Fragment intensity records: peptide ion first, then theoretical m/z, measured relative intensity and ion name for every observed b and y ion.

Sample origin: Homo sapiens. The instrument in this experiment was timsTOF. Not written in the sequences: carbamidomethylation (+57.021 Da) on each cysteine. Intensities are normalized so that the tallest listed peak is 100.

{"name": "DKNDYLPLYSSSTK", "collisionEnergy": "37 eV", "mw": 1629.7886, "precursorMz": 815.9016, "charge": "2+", "data": [[244.129,50,"b2"],[473.199,56,"b4"],[509.257,56,"y5"],[636.262,87,"b5"],[672.320,40,"y6"],[749.346,36,"b6"],[785.404,45,"y7"],[882.457,91,"y8"],[959.483,33,"b8"],[995.541,100,"y9"],[1122.547,15,"b9"],[1158.604,31,"y10"],[1273.631,60,"y11"],[1387.674,18,"y12"]]}

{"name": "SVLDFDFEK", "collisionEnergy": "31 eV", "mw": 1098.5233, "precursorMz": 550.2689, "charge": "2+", "data": [[276.155,33,"y2"],[415.219,54,"b4"],[423.224,79,"y3"],[538.251,45,"y4"],[685.319,100,"y5"],[800.346,65,"y6"],[913.430,74,"y7"],[1012.499,16,"y8"]]}

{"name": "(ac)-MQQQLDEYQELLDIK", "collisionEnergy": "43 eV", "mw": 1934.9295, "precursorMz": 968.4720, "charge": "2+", "data": [[260.197,31,"y2"],[302.117,83,"b2"],[375.224,72,"y3"],[430.175,71,"b3"],[488.308,86,"y4"],[558.234,100,"b4"],[601.392,33,"y5"],[671.318,23,"b5"],[730.435,54,"y6"],[786.345,49,"b6"],[858.493,42,"y7"],[915.388,44,"b7"],[1021.556,18,"y8"],[1078.451,35,"b8"],[1150.599,28,"y9"],[1206.510,78,"b9"],[1265.626,59,"y10"],[1335.552,31,"b10"],[1378.710,71,"y11"],[1561.720,35,"b12"],[1634.827,16,"y13"]]}